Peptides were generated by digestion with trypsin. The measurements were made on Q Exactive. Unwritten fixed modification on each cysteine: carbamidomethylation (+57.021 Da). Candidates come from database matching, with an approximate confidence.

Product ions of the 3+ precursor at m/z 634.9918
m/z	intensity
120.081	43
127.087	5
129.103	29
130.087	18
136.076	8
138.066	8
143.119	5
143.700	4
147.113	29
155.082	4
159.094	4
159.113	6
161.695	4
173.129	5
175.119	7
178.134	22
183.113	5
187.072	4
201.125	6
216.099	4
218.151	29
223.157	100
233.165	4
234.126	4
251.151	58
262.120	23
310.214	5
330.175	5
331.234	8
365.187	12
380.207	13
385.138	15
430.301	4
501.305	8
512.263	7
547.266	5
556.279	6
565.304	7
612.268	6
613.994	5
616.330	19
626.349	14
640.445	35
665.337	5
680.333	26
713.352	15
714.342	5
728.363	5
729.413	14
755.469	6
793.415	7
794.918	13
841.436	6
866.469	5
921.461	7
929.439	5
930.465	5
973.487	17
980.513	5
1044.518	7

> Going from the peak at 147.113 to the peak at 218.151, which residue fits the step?
The peaks are 71.038 apart, matching alanine (A) with residue mass 71.037.

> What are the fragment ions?
147.11 (y1 +K) | 218.15 (y2 +A) | 365.19 (y3 +M[+15.9949]) | 565.30 (y5 +SL) | 680.33 (y6 +D) | 793.42 (y7 +I) | 1044.52 (y9 +NH) | 251.15 (b2 +HI) | 512.26 (b4 +FN) | 973.49 (b8) | 713.35 (b12^2) | 129.10 (y1-H2O) | 130.09 (y1-NH3) | 201.13 (y2-NH3) | 501.31 (y5-CH4SO) | 616.33 (y6-CH4SO) | 729.41 (y7-CH4SO) | 980.51 (y9-CH4SO) | 380.21 (b3-H2O) | 841.44 (b7-H2O) | 547.27 (b9-NH3^2) | 223.16 (a2) | 234.13 (internal FN-CO) | 262.12 (internal FN) | 120.08 (imm(F))

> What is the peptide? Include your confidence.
{"HIFNFSLNHIDSLM[+15.9949]AK": "99%"}

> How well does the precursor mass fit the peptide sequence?
The theoretical m/z is 634.9892, which gives an error of +4.1 ppm.

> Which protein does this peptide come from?
Protein ECERIFERUM 2 (CER2, Q39048), residues 235 to 250; number of other genes with the same peptide: 1.